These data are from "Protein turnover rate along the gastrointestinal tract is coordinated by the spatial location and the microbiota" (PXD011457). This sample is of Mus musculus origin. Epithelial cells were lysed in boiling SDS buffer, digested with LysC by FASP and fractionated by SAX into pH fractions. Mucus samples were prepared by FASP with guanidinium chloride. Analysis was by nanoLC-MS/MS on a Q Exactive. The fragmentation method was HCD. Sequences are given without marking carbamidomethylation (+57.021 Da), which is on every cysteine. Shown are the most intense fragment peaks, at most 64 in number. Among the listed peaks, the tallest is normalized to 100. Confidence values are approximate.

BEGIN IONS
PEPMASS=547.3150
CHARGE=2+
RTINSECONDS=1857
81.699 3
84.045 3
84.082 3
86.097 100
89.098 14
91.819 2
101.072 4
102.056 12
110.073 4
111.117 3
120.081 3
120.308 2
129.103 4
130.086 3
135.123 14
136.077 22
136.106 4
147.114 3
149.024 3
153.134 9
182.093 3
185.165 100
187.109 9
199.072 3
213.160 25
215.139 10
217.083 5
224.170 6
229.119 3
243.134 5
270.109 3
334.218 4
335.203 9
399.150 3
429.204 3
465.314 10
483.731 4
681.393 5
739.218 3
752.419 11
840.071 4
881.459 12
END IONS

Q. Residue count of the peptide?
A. 10 amino acid residues.

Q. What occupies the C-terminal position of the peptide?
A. Lysine [K].

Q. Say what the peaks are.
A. 153.134 y1 +K[+6.0201], 224.170 y2 +A, 465.314 y4 +IQ, 681.393 y6 +SE, 752.419 y7 +A, 881.459 y8 +E, 213.160 b2 +VI, 135.123 y1-H2O, 136.106 y1-NH3, 334.218 y3-H2O, 335.203 y3-NH3, 185.165 a2, 199.072 internal SE-H2O, 215.139 internal IE-CO, 217.083 internal SE, 243.134 internal IE, 84.045 immonium E-H2O, 86.097 immonium L/I, 101.072 immonium Q, 102.056 immonium E

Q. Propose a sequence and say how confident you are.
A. VIEASEIQAK[+6.0201]
Chance of being right: 0.99

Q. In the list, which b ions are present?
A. b2.

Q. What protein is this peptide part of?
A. Selenium-binding protein 2 (Selenbp2, Q63836), residues 121 to 130 (other genes whose proteins hold it: 1).

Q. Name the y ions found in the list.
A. y1, y2, y4, y6, y7 and y8.

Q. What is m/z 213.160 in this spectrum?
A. The ion observed at m/z 213.160 is b2. It represents the first 2 residues (VI), charge 1+.